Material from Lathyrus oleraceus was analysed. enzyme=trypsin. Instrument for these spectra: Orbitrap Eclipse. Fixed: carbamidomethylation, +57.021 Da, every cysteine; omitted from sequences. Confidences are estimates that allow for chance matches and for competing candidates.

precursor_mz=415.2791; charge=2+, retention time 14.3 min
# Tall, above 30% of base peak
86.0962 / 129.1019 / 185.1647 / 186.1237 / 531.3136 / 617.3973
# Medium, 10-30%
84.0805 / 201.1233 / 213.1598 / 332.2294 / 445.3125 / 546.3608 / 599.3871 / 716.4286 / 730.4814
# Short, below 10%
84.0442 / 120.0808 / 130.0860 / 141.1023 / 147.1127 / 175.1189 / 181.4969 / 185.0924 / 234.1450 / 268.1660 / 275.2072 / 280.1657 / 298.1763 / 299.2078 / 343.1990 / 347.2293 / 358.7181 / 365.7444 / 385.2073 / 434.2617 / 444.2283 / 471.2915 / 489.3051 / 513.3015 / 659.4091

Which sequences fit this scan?
VIATIGKK
Reliability: 99%

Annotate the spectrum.
84.0805,imm K-NH3
86.0962,imm L/I
129.1019,y1-H2O
130.0860,y1-NH3
147.1127,y1
185.1647,a2
186.1237,GK internal
213.1598,b2
275.2072,y2
332.2294,y3
343.1990,ATIG internal
365.7444,y7^2+
445.3125,y4
546.3608,y5
599.3871,y6-H2O
617.3973,y6
730.4814,y7
Probably mixed in: IGKPSISK (2+, m/z 415.26): y2 234.1450, b3 299.2078, y3 347.2293, y4 434.2617, y5 531.3136, y6 659.4091, y7 716.4286